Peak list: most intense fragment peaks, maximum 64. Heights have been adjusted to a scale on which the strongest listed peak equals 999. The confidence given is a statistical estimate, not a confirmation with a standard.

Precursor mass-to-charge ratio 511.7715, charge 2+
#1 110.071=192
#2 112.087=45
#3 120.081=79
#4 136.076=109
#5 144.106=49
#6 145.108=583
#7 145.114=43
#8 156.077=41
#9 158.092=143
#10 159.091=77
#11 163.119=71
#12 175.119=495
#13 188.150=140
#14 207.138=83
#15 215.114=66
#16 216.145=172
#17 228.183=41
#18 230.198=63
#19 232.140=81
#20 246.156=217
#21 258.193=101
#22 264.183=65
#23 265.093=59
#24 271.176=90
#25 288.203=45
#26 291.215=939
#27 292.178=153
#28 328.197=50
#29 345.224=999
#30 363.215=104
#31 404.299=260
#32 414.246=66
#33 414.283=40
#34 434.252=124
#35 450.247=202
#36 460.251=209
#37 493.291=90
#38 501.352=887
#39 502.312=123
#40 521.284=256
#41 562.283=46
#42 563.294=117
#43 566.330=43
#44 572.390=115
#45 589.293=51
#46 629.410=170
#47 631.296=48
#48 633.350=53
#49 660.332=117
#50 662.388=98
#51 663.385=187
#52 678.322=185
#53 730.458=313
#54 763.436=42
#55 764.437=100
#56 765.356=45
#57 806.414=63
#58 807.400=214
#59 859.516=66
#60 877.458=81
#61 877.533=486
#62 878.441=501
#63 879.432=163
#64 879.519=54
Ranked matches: {"[iTRAQ4plex]-AFAEN[Deamidated]LGR": 0.99}
Elemental formula: C42[13C]3H71N12[15N]O14
Calculated mass: 1021.5314 Da
Precursor mass error: -2.9 ppm
Matched intensity: 36%
Backbone bonds with an ion: 7 of 7
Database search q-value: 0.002
Taxon: Mus musculus
Stretches of unproven order: none
Fragment matches: 112.087 = R-NH3 immonium, 120.081 = F immonium, 145.108 = whole tag, 158.092 = y1-NH3, 175.119 = y1, 188.150 = a1, 215.114 = y2-NH3, 216.145 = b1, 232.140 = y2, 328.197 = y3-NH3, 345.224 = y3, 363.215 = b2, 434.252 = b3, 460.251 = y4, 563.294 = b4, 589.293 = y5, 660.332 = y6, 678.322 = b5, 807.400 = y7

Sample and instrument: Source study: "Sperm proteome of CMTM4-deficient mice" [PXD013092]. In terms of species, the sample is from Mus musculus. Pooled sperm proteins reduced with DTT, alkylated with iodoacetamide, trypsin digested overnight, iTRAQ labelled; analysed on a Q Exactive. Experimental condition: material: sperm; itraq mix: Cmtm4 knockout and wild type. Proteins were proteolysed with trypsin. Mass spectrometer used: Q Exactive.